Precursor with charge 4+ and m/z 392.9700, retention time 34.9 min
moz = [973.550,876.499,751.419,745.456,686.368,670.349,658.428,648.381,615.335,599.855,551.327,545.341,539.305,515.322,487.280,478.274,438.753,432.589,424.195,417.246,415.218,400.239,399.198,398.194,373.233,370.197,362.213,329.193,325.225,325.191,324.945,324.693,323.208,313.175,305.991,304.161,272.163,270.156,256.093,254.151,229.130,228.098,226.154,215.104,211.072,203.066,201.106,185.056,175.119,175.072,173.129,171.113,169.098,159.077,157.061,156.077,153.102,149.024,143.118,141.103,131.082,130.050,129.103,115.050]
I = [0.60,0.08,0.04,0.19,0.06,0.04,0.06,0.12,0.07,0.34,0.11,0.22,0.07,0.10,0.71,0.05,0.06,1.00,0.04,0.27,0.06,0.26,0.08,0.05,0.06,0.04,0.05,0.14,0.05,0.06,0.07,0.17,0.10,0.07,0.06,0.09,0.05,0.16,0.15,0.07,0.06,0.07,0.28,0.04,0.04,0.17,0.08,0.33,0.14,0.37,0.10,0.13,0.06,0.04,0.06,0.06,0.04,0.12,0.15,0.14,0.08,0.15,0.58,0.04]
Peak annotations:
y1: 175.119
y2: 304.161
y3: 417.246
y4: 545.341
y5: 658.428
y6: 745.456
y6 2+: 373.233
y7: 876.499
y7 2+: 438.753
y8: 973.550
y8 2+: 487.280
y8 3+: 325.191
y9 2+: 551.327
y10 2+: 599.855
y10 3+: 400.239
y11 2+: 648.381
y11 3+: 432.589
y11 4+: 324.693
b2: 203.066
y8-H2O 2+: 478.274
b2-H2O: 185.056
b3-H2O: 256.093
a2: 175.072
SA-CO internal: 131.082
AP-CO internal: 141.103
SA internal: 159.077
AP internal: 169.098
PK internal: 226.154
PPK internal: 323.208
y11 4+ 13C: 324.945
Candidate: N(+0.98)SAPPKPMSLKIER [90%]
Modified residues: deamidation on N1 | Molecular formula: C68H117N19O21S | Error: +7.4 ppm | Share of listed intensity explained: 68% | Backbone bonds with an ion: 12 of 13 | Observed mass: 1567.851 Da

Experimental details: Species: Homo sapiens. Fragmentation = HCD.